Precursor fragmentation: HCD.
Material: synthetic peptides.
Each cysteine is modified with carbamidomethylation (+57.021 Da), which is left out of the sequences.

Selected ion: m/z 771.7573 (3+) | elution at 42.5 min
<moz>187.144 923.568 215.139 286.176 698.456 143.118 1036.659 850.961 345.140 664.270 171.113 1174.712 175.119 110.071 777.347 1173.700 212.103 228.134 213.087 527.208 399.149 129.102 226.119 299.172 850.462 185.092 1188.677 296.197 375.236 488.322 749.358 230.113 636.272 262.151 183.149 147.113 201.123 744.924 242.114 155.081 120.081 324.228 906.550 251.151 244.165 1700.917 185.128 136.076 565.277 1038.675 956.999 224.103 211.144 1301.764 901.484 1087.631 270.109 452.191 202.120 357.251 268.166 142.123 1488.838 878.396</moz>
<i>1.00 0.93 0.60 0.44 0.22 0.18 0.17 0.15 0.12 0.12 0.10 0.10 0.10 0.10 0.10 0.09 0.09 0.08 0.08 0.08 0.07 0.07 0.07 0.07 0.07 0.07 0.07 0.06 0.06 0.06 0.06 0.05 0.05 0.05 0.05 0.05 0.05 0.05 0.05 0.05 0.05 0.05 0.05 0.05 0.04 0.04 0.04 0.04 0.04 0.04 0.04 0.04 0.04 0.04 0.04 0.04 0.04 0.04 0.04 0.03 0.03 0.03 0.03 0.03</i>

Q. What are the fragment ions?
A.
175.119 → y1
262.151 → y2
375.236 → y3
488.322 → y4
698.456 → y6
923.568 → y8
1036.659 → y9
1173.700 → y10
1301.764 → y11
850.462 → y15²⁺
215.139 → b2
286.176 → b3
906.550 → y8-NH3
268.166 → b3-H2O
187.144 → a2
143.118 → int(AV-CO)
171.113 → int(AV)
183.149 → int(LP-CO)
185.092 → int(PD-CO)
185.128 → int(IA)
201.123 → int(LS)
202.120 → int(QT-CO)
211.144 → int(LP)
212.103 → int(QT-H2O)
213.087 → int(PD)
226.119 → int(PQ)
228.134 → int(VQ)
230.113 → int(QT)
251.151 → int(HL)
270.109 → int(PDG)
299.172 → int(AVQ)
324.228 → int(PLL)
399.149 → int(PDGE)
452.191 → int(GEQH)
527.208 → int(PDGEQ)
664.270 → int(PDGEQH)
110.071 → Imm-H
1174.712 → y10+i

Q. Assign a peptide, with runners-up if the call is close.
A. TIAVQTPDGEQHLPQPLLLSR
How sure: near certain

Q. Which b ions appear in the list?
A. b2 and b3.

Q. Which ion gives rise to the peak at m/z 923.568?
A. The identity of the m/z 923.568 peak is y8: the last 8 residues (PQPLLLSR), charge 1+.

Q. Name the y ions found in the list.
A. y1, y2, y3, y4, y6, y8, y9, y10, y11 and y15.

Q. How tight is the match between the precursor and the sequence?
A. The calculated value is m/z 771.7569, and the resulting error is +0.5 ppm.